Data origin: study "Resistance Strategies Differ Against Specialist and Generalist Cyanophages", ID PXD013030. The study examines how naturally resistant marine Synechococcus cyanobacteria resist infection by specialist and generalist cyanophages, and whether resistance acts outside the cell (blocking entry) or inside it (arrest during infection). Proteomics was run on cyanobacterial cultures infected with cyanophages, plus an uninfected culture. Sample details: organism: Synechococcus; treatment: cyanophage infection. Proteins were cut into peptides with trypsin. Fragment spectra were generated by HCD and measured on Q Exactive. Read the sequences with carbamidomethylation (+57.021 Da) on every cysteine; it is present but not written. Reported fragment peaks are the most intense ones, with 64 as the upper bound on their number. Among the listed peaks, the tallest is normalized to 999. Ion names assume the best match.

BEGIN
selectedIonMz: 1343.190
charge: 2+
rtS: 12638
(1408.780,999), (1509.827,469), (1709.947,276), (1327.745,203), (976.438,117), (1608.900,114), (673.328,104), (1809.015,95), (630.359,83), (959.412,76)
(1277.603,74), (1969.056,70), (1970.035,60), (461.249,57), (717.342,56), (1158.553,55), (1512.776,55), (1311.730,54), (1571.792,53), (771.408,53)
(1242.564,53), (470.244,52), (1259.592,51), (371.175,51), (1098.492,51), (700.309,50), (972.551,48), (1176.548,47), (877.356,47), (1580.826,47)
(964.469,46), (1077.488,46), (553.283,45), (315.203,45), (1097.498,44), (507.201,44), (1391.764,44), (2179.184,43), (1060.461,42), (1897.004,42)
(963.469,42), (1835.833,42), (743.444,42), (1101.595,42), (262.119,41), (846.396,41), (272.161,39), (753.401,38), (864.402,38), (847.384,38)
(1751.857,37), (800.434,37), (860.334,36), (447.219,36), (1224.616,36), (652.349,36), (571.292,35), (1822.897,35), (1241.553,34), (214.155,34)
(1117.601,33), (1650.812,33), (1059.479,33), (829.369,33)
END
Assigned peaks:
| m/z | ion |
|---|---|
| 630.359 | y6 |
| 743.444 | y7 |
| 972.551 | y9 |
| 1101.595 | y10 |
| 1311.730 | y12 |
| 1408.780 | y13 |
| 1509.827 | y14 |
| 1608.900 | y15 |
| 1709.947 | y16 |
| 1809.015 | y17 |
| 1969.056 | y18 |
| 2179.184 | y20 |
| 262.119 | b2 |
| 507.201 | b4 |
| 717.342 | b6 |
| 976.438 | b8 |
| 1077.488 | b9 |
| 1176.548 | b10 |
| 1277.603 | b11 |
| 1391.764 | y13-NH3 |
| 700.309 | b6-NH3 |
| 959.412 | b8-NH3 |
| 1059.479 | b9-H2O |
| 1060.461 | b9-NH3 |
| 1158.553 | b10-H2O |
| 1259.592 | b11-H2O |
| 371.175 | PLC internal |
| 470.244 | PLCV internal |
| 571.292 | PLCVT internal |
Sequence: FNMNPLCVTVTPPLETQLGAQNLK
ID confidence: almost certain
Calculated monoisotopic mass: 2684.3666 Da
Intensity explained: 66%
Bonds covered: 13 of 23
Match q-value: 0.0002
Measured neutral mass: 2684.365 Da
Order not fixed by the main ion series: F1-N2, M3-N4, P5-L6, P13-L14, T16-Q17, G19-K24